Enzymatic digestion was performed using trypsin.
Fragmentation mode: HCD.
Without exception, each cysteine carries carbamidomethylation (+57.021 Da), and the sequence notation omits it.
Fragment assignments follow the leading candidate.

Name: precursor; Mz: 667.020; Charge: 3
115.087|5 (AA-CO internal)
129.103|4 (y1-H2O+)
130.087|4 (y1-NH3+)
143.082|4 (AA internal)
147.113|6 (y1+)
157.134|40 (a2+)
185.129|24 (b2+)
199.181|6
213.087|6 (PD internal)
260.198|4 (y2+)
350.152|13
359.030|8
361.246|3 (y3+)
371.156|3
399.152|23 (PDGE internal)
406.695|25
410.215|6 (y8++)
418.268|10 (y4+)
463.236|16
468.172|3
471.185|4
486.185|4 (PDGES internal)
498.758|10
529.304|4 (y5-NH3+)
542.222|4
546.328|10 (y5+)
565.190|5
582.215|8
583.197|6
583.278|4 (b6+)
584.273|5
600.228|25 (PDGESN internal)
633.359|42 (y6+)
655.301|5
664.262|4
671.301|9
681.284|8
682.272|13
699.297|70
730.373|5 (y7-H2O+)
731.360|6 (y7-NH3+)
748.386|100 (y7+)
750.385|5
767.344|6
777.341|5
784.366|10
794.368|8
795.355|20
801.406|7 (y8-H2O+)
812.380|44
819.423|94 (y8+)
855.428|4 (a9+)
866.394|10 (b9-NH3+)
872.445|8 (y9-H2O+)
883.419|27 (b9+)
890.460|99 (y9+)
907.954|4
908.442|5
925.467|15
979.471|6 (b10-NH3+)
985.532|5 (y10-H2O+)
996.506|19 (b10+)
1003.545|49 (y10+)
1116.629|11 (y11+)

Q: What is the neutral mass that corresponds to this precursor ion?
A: 1998.038 Da, i.e. (m/z − 1.00728) × 3.

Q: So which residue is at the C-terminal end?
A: Lysine, i.e. K.

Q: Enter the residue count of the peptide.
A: 20 residues in total.

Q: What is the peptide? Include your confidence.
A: ALPDGESNVLIAAN[+0.9840]SQGTIK (confidence 99%)